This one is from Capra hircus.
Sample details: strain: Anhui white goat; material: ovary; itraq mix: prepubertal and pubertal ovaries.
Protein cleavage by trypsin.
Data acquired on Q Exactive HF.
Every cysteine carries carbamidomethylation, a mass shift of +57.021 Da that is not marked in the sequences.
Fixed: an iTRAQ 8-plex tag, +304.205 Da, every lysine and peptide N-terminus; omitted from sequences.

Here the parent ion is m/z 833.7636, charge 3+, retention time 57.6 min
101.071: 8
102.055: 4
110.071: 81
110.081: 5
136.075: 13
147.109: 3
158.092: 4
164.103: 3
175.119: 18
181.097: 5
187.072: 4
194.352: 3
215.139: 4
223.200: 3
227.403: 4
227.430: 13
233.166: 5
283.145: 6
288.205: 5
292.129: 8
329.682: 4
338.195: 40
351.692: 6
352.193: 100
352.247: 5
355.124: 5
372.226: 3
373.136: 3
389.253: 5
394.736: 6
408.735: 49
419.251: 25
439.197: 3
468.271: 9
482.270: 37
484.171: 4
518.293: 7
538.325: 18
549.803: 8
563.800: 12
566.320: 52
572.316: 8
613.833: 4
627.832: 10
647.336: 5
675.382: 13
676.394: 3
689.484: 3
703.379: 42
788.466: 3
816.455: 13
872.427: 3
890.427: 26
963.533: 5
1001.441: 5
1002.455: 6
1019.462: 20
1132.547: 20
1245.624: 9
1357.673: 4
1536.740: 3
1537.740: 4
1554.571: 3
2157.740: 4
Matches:
  NFHIFYQLLEGGEEETLR: confident, 99%
Molecular formula: C107[13C]7H171N28[15N]O34
Theoretical neutral mass: 2498.2748 Da
Backbone bonds with an ion: 15 of 17
Fragment assignments: [(352.19, "b3(2+)"), (110.07, "immonium H"), (566.32, "b2"), (408.74, "b4(2+)"), (703.38, "b3"), (482.27, "b5(2+)"), (890.43, "y8"), (419.25, "b1"), (1132.55, "y10"), (1019.46, "y9"), (538.33, "a2"), (175.12, "y1"), (675.38, "a3"), (816.46, "b4"), (136.08, "immonium Y"), (563.80, "b6(2+)"), (627.83, "b7(2+)"), (1245.62, "y11"), (292.13, "YQ internal"), (101.07, "immonium Q"), (518.29, "y4"), (1001.44, "y9-18"), (647.34, "y5"), (288.21, "y2"), (963.53, "b5"), (389.25, "y3"), (215.14, "TL internal"), (187.07, "EG internal"), (158.09, "y1-17"), (1537.74, "y13 M+1"), (102.06, "immonium E"), (1536.74, "y13"), (439.20, "FYQ internal"), (372.23, "y3-17"), (788.47, "a4"), (373.14, "EGGE internal")]